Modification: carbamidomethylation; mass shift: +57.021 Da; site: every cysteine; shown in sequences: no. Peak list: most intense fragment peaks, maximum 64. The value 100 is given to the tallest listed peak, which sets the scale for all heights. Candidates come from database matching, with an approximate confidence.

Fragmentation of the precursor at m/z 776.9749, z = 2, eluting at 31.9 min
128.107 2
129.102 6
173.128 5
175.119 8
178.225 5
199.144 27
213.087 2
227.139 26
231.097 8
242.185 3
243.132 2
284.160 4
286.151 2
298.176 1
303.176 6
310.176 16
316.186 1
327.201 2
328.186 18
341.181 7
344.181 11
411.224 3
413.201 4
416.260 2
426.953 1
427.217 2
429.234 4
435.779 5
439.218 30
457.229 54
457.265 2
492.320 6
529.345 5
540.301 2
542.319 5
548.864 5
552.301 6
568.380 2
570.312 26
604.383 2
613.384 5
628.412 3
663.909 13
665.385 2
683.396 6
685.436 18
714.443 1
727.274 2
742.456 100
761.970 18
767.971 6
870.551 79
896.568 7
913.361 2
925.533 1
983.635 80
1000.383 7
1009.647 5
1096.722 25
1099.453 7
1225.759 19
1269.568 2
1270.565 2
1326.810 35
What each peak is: 175.119 = y1 | 303.176 = y2 | 416.260 = y3 | 529.345 = y4 | 628.412 = y5 | 685.436 = y6 | 742.456 = y7 | 870.551 = y8 | 435.779 = y8^2+ | 983.635 = y9 | 492.320 = y9^2+ | 1096.722 = y10 | 548.864 = y10^2+ | 1225.759 = y11 | 613.384 = y11^2+ | 1326.810 = y12 | 663.909 = y12^2+ | 227.139 = b2 | 328.186 = b3 | 457.229 = b4 | 570.312 = b5 | 683.396 = b6 | 925.533 = b9 | 286.151 = y2-NH3 | 604.383 = y11-H2O^2+ | 310.176 = b3-H2O | 439.218 = b4-H2O | 552.301 = b5-H2O | 665.385 = b6-H2O | 199.144 = a2 | 429.234 = a4 | 542.319 = a5 | 767.971 = prec-H2O^2+ | 213.087 = int(TE-H2O) | 231.097 = int(TE) | 242.185 = int(LK) | 243.132 = int(EI) | 327.201 = int(GGVL) | 344.181 = int(LTE) | 457.265 = int(LTEI)
What it could be:
#1 [+26.0157]-SLTEILKGGVLIQR (85%)
Modifications: an acetaldehyde adduct on the N-terminus
Neutral mass: 1551.935 Da

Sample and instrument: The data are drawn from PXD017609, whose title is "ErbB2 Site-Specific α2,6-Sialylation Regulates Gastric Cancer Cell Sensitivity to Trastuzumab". Sample species: Homo sapiens. Sample details: material: ErbB2 immunoprecipitate, gel band. Proteins were proteolysed with trypsin. Spectra were acquired by HCD fragmentation; the instrument was Orbitrap Fusion.